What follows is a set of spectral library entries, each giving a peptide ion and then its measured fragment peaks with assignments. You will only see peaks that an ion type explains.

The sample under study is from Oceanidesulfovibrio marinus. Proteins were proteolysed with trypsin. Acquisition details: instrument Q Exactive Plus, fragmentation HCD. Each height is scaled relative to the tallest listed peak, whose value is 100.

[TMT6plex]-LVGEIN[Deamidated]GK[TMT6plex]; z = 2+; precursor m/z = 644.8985
> (230.170, 72.0) cleaved tag
> (315.258, 13.3) a1
> (343.253, 41.1) b1
> (376.274, 13.9) y1
> (433.296, 100.0) y2
> (442.322, 20.1) b2
> (499.343, 7.3) b3
> (548.323, 23.4) y3
> (628.386, 20.8) b4
> (635.897, 6.3) precursor-H2O^2+
> (661.406, 10.1) y4
> (741.471, 13.7) b5
> (847.471, 15.7) y6
> (856.496, 40.8) b6
Estimated probability: 99%

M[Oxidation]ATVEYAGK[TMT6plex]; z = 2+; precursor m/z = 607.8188
> (102.055, 4.3) E immonium
> (136.076, 11.7) Y immonium
> (155.081, 18.2) b2-CH4SO
> (173.128, 12.7) TV-CO internal
> (183.113, 8.5) TV-H2O internal
> (191.085, 43.0) a2
> (201.123, 12.1) TV internal
> (219.080, 100.0) b2
> (229.118, 3.5) VE internal
> (230.170, 24.3) cleaved tag
> (256.129, 9.8) b3-CH4SO
> (302.116, 60.1) b3-H2O
> (312.155, 5.7) TVE-H2O internal
> (320.127, 27.3) b3
> (330.165, 8.3) TVE internal
> (376.275, 21.8) y1
> (391.201, 4.0) a4
> (401.184, 24.0) b4-H2O
> (419.196, 3.7) b4
> (433.297, 81.7) y2
> (484.242, 3.6) b5-CH4SO
> (504.334, 83.8) y3
> (530.227, 6.6) b5-H2O
> (548.240, 8.5) b5
> (667.397, 91.2) y4
> (778.431, 11.1) y5-H2O
> (796.440, 83.8) y5
> (895.508, 35.4) y6
> (996.559, 17.3) y7
Estimated probability: 99%

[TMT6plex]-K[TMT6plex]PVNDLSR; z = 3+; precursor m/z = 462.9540
> (112.087, 13.1) R-NH3 immonium
> (158.092, 18.0) y1-NH3
> (175.119, 66.6) y1
> (230.170, 70.8) cleaved tag
> (245.124, 9.4) y2-NH3
> (294.217, 43.7) b1^2+
> (375.234, 46.5) y3
> (392.277, 8.3) b3^2+
> (449.300, 7.5) b4^2+
> (456.948, 17.3) precursor-H2O^3+
> (506.812, 100.0) b5^2+
> (563.355, 23.2) b6^2+
> (604.302, 7.2) y5
> (606.869, 12.0) b7^2+
> (800.426, 38.1) y7
Estimated probability: 98%